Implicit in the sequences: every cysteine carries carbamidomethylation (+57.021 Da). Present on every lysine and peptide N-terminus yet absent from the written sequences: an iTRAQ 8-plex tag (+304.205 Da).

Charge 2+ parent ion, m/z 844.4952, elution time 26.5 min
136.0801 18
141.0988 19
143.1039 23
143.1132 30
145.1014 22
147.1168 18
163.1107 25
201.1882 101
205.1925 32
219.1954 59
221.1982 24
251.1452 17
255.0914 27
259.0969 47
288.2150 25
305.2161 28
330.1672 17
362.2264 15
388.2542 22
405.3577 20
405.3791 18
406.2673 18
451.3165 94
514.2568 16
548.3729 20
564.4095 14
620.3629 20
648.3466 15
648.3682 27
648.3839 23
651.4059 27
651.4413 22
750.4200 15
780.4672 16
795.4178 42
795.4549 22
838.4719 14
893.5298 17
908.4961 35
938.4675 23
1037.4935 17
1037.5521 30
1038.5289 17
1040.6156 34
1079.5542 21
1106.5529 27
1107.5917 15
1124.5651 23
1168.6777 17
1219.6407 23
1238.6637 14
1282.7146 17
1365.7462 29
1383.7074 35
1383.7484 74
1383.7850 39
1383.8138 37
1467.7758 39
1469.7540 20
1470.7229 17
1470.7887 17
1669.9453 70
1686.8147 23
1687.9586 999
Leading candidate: TNQFLESLK
Probability: 90%
PTMs: only the fixed ones; Theoretical neutral mass: 1686.9766 Da; Mass error: -0.4 ppm; Backbone bonds with an ion: 8 of 8; Neutral mass: 1686.976 Da; Order not fixed by the main ion series: none
Fragment ions:
| m/z | ion |
|---|---|
| 406.2673 | b1+ |
| 451.3165 | y1+ |
| 564.4095 | y2+ |
| 620.3629 | a3+ |
| 648.3682 | b3+ |
| 651.4413 | y3+ |
| 780.4672 | y4+ |
| 795.4178 | b4+ |
| 1037.5521 | b6+ |
| 1040.6156 | y6+ |
| 1168.6777 | y7+ |
| 1219.6407 | b8-H2O+ |
| 1282.7146 | y8+ |

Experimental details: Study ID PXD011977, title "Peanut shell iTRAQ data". Species sampled: Arachis hypogaea. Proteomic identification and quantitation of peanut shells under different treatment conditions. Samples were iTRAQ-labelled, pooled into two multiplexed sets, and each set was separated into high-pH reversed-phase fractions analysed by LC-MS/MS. Experimental condition: run type: fraction series; material: shell; extract: high-pH reversed-phase peptide fraction; itraq channels: mixed treatment conditions. The digestion used trypsin. Instrument used: TripleTOF 5600.